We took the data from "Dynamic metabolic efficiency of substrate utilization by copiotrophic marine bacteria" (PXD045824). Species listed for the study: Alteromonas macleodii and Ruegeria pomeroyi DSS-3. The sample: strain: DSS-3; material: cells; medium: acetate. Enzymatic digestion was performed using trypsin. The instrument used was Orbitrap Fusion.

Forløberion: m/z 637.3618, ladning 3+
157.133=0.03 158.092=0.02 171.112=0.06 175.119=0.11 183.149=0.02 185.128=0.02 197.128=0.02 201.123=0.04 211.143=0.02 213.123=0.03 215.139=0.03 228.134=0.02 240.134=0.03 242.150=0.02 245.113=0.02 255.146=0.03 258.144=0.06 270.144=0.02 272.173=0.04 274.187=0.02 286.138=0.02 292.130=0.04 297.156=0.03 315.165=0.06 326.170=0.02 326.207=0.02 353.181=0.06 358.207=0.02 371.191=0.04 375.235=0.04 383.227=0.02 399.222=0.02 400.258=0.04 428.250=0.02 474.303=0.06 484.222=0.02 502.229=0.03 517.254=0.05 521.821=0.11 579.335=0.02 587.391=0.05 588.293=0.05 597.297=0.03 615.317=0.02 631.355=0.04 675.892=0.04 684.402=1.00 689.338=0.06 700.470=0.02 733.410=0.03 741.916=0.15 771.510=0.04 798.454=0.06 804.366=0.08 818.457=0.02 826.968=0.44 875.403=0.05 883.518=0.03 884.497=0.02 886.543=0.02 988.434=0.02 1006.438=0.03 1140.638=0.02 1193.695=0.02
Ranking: {"SGLGLDPIDRDALLVSLR": "99%"}
PTMs: none | Formula: C83H144N24O27 | Mass error: +0.2 ppm | Explained intensity: 76% | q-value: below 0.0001 | From protein: Adenylosuccinate synthetase (purA, Q5LTU4) | Species: Ruegeria pomeroyi | Measured neutral mass: 1909.064 Da
Fragment matches:
157.13  int(AL-CO)
158.09  y1-NH3
171.11  int(GL)
175.12  y1
183.15  int(PI-CO)
185.13  int(AL)
201.12  int(SL)
211.14  int(PI)
228.13  int(GLG)
240.13  b3-H2O
258.14  b3
286.14  int(GLD)
297.16  b4-H2O
315.17  b4
326.17  int(LDP)
358.21  y3-NH3
375.24  y3
399.22  int(LGLD)
400.26  a5
428.25  b5
474.30  y4
521.82  y9²⁺
579.34  y10²⁺
587.39  y5
597.30  b12-NH3²⁺
631.36  precursor-H2O³⁺
675.89  y12-NH3²⁺
684.40  y12²⁺
700.47  y6
741.92  y13²⁺
771.51  y7
798.45  y14²⁺
818.46  y15-NH3²⁺
826.97  y15²⁺
883.52  y16²⁺
1140.64  y10-NH3